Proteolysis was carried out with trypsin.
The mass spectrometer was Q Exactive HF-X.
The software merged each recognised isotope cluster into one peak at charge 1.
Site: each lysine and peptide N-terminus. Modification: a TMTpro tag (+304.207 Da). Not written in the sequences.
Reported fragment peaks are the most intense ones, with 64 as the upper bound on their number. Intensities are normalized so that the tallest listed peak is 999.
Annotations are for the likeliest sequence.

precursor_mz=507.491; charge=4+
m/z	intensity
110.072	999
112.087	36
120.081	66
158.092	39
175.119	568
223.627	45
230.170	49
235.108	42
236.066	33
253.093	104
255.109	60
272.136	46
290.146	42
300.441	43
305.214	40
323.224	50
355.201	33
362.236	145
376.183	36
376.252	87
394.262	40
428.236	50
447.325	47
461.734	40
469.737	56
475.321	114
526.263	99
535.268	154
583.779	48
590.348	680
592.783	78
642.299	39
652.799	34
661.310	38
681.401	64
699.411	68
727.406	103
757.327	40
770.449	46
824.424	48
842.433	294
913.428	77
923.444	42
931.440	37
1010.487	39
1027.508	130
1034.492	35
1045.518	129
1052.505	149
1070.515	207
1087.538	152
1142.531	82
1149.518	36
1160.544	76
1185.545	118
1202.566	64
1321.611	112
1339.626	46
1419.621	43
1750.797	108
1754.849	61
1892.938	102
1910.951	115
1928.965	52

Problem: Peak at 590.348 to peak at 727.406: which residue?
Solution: Gap of 137.058 observed, consistent with residue mass 137.059 for histidine (H).

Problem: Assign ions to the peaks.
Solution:
ion	m/z
immonium H	110.072
b3	590.348
y1	175.119
b5	842.433
y9-H3PO4	1087.538
b1	362.236
b2	475.321
internal-DH	253.093
b4	727.406
a4	699.411
immonium F	120.081
y10-H3PO4	1202.566
b13-H3PO4	1754.849
y3-H2O	428.236
b5-H2O	824.424
a2	447.325
y11-H3PO4	1339.626
y2-H2O	272.136
y3^2	223.627
y2	290.146
intact tag	305.214
y1-NH3	158.092
immonium R-NH3	112.087
b4-H2O^2	355.201

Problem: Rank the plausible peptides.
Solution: GLDHDFGPS[Phospho]RDRDR
Probability correct: 99%

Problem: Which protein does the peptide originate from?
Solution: Tight junction protein 2 (TJP2, Q9UDY2), residues 224 to 237.